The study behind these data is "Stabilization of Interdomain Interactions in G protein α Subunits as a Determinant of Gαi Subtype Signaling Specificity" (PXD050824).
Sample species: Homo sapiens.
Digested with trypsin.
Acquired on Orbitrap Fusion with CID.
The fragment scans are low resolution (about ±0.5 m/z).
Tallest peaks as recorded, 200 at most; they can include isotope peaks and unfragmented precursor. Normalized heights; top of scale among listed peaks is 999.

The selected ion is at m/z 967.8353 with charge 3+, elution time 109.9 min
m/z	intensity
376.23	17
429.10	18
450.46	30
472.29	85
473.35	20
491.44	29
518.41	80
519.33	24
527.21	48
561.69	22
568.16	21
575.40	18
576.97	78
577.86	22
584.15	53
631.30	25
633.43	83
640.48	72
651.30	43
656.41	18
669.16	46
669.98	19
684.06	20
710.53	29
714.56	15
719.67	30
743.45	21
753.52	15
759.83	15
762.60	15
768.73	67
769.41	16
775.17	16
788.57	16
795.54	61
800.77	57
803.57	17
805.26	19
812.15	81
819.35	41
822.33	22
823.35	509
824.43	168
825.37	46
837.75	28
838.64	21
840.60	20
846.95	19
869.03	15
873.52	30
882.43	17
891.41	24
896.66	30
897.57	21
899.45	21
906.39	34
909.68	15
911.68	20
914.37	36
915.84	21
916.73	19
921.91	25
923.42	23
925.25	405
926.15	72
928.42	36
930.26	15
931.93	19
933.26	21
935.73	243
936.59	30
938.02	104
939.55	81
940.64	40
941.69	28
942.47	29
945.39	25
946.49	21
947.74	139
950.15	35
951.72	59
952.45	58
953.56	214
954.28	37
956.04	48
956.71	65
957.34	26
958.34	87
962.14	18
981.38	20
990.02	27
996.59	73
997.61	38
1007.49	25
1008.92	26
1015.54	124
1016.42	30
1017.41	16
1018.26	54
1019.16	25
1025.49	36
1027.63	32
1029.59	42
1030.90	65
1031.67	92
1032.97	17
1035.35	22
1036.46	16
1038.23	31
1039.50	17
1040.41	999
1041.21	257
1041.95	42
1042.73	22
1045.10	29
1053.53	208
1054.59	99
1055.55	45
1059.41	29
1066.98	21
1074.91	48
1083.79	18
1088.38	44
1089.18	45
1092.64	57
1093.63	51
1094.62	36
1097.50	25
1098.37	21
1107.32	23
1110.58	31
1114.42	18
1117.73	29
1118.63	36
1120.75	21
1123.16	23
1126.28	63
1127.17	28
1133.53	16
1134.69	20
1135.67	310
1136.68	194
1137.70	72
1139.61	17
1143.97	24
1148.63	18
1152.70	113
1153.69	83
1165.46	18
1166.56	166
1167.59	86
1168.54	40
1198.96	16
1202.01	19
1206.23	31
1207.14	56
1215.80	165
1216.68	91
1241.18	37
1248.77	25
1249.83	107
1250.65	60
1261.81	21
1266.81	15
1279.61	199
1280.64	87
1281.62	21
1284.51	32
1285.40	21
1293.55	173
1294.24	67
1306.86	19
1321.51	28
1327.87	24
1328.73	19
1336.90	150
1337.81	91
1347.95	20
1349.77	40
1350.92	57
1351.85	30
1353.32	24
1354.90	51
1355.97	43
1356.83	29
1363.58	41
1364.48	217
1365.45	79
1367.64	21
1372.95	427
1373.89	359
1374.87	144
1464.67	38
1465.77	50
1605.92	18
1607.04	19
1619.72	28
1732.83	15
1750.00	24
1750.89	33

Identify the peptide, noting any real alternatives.
- [+229.1629]-SSSC[+57.0215]GDTELLGQATLPVGSPSRPLSR (0.99)

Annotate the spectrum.
* 1040.41 = y20^2
* 823.35 = b6
* 925.25 = y18^2
* 1135.67 = y11-NH3
* 1364.48 = b25^2
* 1053.53 = b8
* 1279.61 = b10
* 1136.68 = y11-NH3 isotope
* 1293.55 = y25^2
* 824.43 = b6 isotope
* 1166.56 = b9
* 1215.80 = b22^2
* 1152.70 = y11
* 1249.83 = y24^2
* 1054.59 = b8 isotope
* 1280.64 = b10 isotope
* 1167.59 = b9 isotope
* 472.29 = y4
* 1153.69 = y11 isotope
* 633.43 = y12^2 or b4-H2O
* 939.55 = y9-NH3
* 812.15 = y16^2
* 651.30 = b4
* 940.64 = y9-NH3 isotope
* 1464.67 = b12
* 906.39 = b7-H2O
* 899.45 = y8
* 1134.69 = y11-H2O

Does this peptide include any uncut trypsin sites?
There are none.

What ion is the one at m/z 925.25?
The ion at m/z 925.25 is y18^2, corresponding to the last 18 residues (LLGQATLPVGSPSRPLSR), charge 2+.

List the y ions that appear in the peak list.
y4, y8, y11, y16, y18, y20, y24 and y25.

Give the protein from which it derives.
Phospholipid transfer protein C2CD2L (C2CD2L, O14523), residues 356 to 381.